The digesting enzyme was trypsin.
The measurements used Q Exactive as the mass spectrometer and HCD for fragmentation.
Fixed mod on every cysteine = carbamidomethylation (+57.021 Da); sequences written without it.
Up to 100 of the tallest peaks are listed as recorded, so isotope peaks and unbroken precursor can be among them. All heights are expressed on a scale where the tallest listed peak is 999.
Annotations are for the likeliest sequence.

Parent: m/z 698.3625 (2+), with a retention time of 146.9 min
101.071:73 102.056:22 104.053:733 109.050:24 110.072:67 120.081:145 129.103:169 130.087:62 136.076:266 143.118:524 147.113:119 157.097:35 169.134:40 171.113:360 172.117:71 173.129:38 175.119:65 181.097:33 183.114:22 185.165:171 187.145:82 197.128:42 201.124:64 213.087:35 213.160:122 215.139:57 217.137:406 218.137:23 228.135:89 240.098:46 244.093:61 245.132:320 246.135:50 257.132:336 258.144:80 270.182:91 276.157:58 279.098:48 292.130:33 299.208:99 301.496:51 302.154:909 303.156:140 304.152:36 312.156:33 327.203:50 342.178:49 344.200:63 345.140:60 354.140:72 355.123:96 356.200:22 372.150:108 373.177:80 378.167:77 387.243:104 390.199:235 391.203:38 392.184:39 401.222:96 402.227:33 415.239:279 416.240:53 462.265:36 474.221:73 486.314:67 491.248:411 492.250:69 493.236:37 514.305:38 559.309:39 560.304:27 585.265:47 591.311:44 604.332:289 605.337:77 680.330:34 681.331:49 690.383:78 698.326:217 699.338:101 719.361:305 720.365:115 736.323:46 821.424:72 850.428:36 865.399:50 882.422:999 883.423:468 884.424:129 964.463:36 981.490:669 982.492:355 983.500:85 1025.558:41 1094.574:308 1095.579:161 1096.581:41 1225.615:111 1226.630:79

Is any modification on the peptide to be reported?
No, none to report.

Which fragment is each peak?
147.113 = y(1)+ +K, 276.157 = y(2)+ +E, 390.199 = y(3)+ +N, 491.248 = y(4)+ +T, 604.332 = y(5)+ +I, 719.361 = y(6)+ +D, 882.422 = y(7)+ +Y, 981.490 = y(8)+ +V, 1094.574 = y(9)+ +L, 1225.615 = y(10)+ +M, 171.113 = b(2)+ +GI, 302.154 = b(3)+ +M, 415.239 = b(4)+ +L, 514.305 = b(5)+ +V, 129.103 = y(1)-H2O+, 130.087 = y(1)-NH3+, 258.144 = y(2)-H2O+, 373.177 = y(3)-NH3+, 474.221 = y(4)-NH3+, 865.399 = y(7)-NH3+, 964.463 = y(8)-NH3+, 143.118 = a(2)+, 387.243 = a(4)+, 486.314 = a(5)+, 185.165 = internal-LV-CO, 187.145 = internal-IT-CO, 197.128 = internal-IT-H2O, 213.160 = internal-LV, 215.139 = internal-IT, 217.137 = internal-IM-CO, 244.093 = internal-NE, 245.132 = internal-IM, 279.098 = internal-YD, 344.200 = internal-MLV, 345.140 = internal-TNE, 378.167 = internal-VYD, 392.184 = internal-YDI, 102.056 = E immonium, 104.053 = M immonium, 136.076 = Y immonium, 172.117 = b(2)+ isotope, 246.135 = internal-IM isotope, 303.156 = b(3)+ isotope, 391.203 = y(3)+ isotope, 416.240 = b(4)+ isotope, 492.250 = y(4)+ isotope, 605.337 = y(5)+ isotope, 720.365 = y(6)+ isotope, 883.423 = y(7)+ isotope, 884.424 = y(7)+ 2nd isotope, 982.492 = y(8)+ isotope, 983.500 = y(8)+ 2nd isotope, 1095.579 = y(9)+ isotope, 1096.581 = y(9)+ 2nd isotope

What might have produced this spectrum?
GIMLVYDITNEK, probability 99%